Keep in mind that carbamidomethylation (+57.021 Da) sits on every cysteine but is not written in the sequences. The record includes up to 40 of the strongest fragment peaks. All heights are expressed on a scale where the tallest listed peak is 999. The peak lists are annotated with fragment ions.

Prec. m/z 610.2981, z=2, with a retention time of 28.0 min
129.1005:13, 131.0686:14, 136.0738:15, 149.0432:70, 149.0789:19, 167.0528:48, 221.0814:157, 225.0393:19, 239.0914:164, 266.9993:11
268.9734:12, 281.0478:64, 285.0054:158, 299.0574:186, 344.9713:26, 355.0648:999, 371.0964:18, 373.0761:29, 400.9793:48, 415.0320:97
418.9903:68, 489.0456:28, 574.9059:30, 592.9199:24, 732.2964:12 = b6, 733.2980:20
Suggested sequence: KM(+15.99)DDEPLVEK, probability 0.60; alternatively another sequence or form, probability 0.40

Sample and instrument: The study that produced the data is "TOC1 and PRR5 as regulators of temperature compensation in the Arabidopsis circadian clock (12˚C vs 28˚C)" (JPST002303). Sample: Arabidopsis thaliana. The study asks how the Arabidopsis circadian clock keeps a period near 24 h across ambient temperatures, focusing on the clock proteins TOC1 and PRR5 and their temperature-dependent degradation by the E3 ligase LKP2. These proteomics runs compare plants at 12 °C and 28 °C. The peptides result from digestion with trypsin. For these measurements the instrument was Orbitrap Exploris 480 and fragmentation was done by HCD.